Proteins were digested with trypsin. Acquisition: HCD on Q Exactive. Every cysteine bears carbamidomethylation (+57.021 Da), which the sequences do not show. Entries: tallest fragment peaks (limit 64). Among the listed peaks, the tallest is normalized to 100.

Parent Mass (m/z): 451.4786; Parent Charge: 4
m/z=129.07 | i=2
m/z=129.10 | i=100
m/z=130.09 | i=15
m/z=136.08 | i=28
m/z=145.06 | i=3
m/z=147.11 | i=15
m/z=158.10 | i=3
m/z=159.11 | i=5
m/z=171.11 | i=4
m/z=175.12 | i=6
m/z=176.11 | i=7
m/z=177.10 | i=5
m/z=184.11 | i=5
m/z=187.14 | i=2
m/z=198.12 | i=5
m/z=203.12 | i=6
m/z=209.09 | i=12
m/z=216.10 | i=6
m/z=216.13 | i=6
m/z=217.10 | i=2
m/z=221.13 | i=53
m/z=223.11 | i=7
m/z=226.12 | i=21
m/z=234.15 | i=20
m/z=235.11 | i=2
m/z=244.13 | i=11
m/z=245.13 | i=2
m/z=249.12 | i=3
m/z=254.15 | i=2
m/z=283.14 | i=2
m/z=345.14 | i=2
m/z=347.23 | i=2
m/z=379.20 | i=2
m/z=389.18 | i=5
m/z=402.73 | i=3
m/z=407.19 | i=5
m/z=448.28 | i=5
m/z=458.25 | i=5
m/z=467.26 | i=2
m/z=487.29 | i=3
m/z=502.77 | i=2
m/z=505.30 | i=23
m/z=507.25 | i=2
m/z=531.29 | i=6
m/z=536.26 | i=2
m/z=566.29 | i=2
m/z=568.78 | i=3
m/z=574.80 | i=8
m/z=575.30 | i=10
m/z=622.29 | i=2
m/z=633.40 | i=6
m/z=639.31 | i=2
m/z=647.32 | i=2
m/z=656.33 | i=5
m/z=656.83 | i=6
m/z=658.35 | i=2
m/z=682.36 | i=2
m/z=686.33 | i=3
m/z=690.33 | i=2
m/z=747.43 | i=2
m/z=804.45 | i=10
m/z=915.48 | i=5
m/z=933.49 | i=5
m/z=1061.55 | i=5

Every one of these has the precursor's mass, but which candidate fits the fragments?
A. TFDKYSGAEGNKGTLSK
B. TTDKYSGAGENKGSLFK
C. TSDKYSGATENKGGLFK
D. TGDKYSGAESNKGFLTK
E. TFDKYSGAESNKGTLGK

A fits best.

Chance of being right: 99%
Identified fragments: {"internal-GA": 129.07, "y(1)-H2O+": 129.10, "y(1)-NH3+": 130.09, "imm Y": 136.08, "internal-SG": 145.06, "y(1)+": 147.11, "internal-SGA": 216.10, "y(2)-H2O+": 216.13, "a(2)+": 221.13, "y(2)+": 234.15, "internal-DK": 244.13, "b(2)+": 249.12, "internal-SGAE": 345.14, "y(3)+": 347.23, "internal-KYS": 379.20, "y(8)++": 402.73, "internal-DKY": 407.19, "y(4)+": 448.28, "y(9)-H2O++": 458.25, "y(9)++": 467.26, "y(5)-H2O+": 487.29, "y(10)++": 502.77, "y(5)+": 505.30, "y(11)++": 531.29, "y(12)-NH3++": 566.29, "y(12)++": 574.80, "y(12)++ isotope": 575.30, "y(6)+": 633.40, "y(13)-H2O++": 647.32, "y(13)++": 656.33, "y(13)++ isotope": 656.83, "y(7)+": 747.43, "y(8)+": 804.45, "y(9)-H2O+": 915.48, "y(9)+": 933.49, "y(11)+": 1061.55}